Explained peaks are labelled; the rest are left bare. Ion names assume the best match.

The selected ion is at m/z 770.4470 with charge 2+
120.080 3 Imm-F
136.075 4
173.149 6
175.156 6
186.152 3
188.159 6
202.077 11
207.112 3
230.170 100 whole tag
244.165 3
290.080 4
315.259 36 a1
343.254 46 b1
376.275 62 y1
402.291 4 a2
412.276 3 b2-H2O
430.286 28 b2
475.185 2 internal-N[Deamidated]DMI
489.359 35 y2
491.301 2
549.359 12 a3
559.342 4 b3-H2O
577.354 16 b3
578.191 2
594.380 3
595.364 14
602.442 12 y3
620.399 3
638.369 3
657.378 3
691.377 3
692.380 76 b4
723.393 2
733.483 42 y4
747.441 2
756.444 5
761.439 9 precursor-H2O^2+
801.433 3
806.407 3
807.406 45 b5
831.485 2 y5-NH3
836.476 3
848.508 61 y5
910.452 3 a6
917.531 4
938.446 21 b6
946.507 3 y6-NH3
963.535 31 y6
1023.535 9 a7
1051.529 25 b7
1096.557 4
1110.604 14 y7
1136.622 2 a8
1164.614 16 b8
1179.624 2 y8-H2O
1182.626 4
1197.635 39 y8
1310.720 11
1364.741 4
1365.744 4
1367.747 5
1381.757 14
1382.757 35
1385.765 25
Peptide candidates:
1. [TMT6plex]-ISFN[Deamidated]DMIIK[TMT6plex]: 99%
Mods: a TMT 6/10/11-plex tag on the N-terminus, deamidation on N4 and a TMT 6/10/11-plex tag on K9 | Elemental formula: C65[13C]8H120N12[15N]2O19S | Calculated mass: 1538.8784 Da | Error: +0.7 ppm | Share of listed intensity explained: 78% | Precursor neutral mass: 1538.879 Da

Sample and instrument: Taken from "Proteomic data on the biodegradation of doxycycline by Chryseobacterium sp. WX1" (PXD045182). Sample from Chryseobacterium sp. P567. Sample details: strain: WX1; material: cells; time: 24 h; medium: doxycycline degradation medium. enzyme=trypsin. The instrument was Orbitrap Exploris 480, and the fragmentation method was HCD.